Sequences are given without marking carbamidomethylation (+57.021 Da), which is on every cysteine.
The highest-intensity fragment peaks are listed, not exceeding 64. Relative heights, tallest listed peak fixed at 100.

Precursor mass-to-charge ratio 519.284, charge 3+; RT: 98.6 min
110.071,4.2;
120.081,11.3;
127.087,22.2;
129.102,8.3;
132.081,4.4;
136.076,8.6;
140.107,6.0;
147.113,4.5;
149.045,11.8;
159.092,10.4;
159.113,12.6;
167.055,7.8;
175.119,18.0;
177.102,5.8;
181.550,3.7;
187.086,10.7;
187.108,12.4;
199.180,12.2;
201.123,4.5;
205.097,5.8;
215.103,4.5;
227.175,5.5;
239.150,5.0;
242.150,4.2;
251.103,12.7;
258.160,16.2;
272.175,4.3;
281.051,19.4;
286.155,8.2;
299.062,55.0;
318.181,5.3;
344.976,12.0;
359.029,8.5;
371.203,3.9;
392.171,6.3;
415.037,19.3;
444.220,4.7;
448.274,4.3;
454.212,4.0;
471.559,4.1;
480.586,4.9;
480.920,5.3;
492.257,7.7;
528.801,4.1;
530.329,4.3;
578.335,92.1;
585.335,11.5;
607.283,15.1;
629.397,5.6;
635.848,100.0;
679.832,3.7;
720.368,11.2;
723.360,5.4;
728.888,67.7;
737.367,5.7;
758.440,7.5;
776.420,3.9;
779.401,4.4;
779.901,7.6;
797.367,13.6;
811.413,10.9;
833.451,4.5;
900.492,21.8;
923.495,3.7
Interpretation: VWDVRPFAPK[Propionyl]ER, probability 75%
Explained peaks:
y1+ +R: 175.119
y4+ +PK[Propionyl]E: 585.335
y7+ +PFA: 900.492
y8++ +R: 528.801
y9++ +V: 578.335
y10++ +D: 635.848
y11++ +W: 728.888
b2+ +VW: 286.155
y11-NH3++: 720.368
a2+: 258.160
int(DV-CO): 187.108
int(DV): 215.103
int(DVR): 371.203
immonium F: 120.081
immonium W: 159.092

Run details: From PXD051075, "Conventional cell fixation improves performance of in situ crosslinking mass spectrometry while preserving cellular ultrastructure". Species listed for the study: Escherichia coli and Homo sapiens. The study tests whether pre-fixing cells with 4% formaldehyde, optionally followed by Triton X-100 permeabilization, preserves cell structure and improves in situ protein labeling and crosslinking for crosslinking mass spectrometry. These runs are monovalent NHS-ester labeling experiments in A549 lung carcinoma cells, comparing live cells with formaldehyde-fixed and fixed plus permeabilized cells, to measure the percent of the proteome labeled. Recorded for this sample: strain: A549; material: cells; treatment: 4% formaldehyde fixation; dose: 1 mM labeling reagent; time: 30 min labeling; medium: Ham's F-12K with 10% FBS. Digest: trypsin. Fragmentation: HCD; instrument: Orbitrap Eclipse.